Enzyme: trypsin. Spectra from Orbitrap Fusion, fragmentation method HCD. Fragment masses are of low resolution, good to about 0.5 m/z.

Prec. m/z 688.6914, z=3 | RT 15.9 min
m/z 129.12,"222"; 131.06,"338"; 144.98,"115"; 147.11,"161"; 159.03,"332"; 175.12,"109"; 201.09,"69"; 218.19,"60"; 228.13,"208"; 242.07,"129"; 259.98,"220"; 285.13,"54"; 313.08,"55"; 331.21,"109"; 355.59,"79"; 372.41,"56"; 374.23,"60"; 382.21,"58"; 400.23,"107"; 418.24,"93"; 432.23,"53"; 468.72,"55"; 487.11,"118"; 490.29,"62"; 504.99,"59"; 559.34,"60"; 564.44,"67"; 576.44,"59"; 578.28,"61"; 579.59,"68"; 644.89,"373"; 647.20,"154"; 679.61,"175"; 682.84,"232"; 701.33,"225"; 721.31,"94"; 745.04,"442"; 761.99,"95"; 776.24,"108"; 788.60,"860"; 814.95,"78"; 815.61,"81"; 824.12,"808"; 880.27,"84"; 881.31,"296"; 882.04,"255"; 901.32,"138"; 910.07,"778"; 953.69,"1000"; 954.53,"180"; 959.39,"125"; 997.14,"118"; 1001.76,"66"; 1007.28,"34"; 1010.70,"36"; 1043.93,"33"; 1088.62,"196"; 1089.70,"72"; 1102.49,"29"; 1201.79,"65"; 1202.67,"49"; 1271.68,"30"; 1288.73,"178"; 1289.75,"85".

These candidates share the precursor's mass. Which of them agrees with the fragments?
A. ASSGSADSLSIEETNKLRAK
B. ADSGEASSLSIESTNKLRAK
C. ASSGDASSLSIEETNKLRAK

Candidate C, ASSGDASSLSIEETNKLRAK.

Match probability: 99%
Fragment assignments: {"y1": 147.11, "y2": 218.19, "y3": 374.23, "y9": 1088.62, "y10": 1201.79, "y11": 1288.73, "y11++": 644.89, "y12++": 701.33, "y13++": 745.04, "y14++": 788.60, "y15++": 824.12, "y16++": 881.31, "y17++": 910.07, "y18++": 953.69, "y19++": 997.14, "b2": 159.03, "b5": 418.24, "b9": 776.24, "b10++": 432.23, "y1-H2O": 129.12, "y2-NH3": 201.09, "y11-NH3": 1271.68, "y15-H2O++": 814.95, "b3-H2O": 228.13, "b4-H2O": 285.13, "b5-H2O": 400.23, "a2": 131.06, "b19++ or y8": 959.39, "parent-H2O+++": 682.84, "y9 iso1": 1089.70, "y10 iso1": 1202.67, "y11 iso1": 1289.75}